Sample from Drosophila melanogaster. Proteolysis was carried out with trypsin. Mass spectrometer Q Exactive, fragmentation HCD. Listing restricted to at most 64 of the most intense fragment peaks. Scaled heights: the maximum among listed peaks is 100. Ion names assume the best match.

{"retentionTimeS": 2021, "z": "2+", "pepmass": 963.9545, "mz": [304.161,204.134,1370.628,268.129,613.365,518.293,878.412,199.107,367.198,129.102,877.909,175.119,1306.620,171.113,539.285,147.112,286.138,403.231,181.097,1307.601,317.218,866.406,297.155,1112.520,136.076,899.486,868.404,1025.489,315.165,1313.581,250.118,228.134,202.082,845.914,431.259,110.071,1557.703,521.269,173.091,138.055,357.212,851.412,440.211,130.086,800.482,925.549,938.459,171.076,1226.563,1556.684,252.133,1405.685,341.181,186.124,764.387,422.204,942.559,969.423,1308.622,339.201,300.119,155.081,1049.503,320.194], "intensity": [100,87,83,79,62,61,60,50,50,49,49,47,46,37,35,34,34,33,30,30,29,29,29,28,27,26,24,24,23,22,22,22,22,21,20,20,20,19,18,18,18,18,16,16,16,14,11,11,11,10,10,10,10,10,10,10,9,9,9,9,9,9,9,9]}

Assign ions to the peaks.
y_1 at 147.112 | y_2 at 204.134 | y_3 at 317.218 | y_4 at 431.259 | y_5 at 518.293 | y_7 at 764.387 | y_9 at 938.459 | y_10 at 1025.489 | y_11 at 1112.520 | y_12 at 1226.563 | y_13 at 1313.581 | y_14 at 1370.628 | y_18(2+) at 877.909 | b_2 at 173.091 | y_1-H2O at 129.102 | y_1-NH3 at 130.086 | y_2-H2O at 186.124 | y_14-CH4SO at 1306.620 | y_15-CH4SO at 1405.685 | y_18-CH4SO(2+) at 845.914 | b_2-H2O at 155.081 | b_3-H2O at 252.133 | b_5-H2O at 440.211 | b_6-H2O at 539.285 | int(PTS-H2O) at 268.129 | int(PTS) at 286.138 | int(SNI-H2O) at 297.155 | int(SNI) at 315.165 | y_18(2+) iso1 at 878.412

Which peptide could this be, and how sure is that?
  ATPTSVGSNSSSSM(ox)VSNIGK | 99%